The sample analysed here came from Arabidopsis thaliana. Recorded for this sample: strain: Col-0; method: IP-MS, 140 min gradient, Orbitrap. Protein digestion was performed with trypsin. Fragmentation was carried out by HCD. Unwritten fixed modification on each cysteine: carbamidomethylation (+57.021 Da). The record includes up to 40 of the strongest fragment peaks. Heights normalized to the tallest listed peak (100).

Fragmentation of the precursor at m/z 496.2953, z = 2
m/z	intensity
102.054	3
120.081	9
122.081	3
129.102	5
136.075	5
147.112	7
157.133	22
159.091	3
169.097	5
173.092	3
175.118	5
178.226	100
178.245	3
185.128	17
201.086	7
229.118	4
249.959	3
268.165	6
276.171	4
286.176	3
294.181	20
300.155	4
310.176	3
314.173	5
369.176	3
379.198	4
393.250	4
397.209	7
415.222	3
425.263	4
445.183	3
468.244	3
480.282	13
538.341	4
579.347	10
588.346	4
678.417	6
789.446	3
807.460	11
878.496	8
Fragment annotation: y1 147.11; y2 294.18; y3 393.25; y4 480.28; y5 579.35; y6 678.42; y7 807.46; y8 878.50; b2 185.13; b3 314.17; y1-H2O 129.10; y2-H2O 276.17; y7-H2O 789.45; a2 157.13; a3 286.18; int AE-CO 173.09; int AE 201.09; int EV 229.12; int AEV 300.16; Imm-E 102.05; Imm-F 120.08
Best candidate: LAEVVSVFK (confidence 0.99)
PTMs: none
Chemical formula: C47H78N10O13
Calculated monoisotopic mass: 990.5750 Da
Intensity explained: 50%
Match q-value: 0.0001
Measured neutral mass: 990.576 Da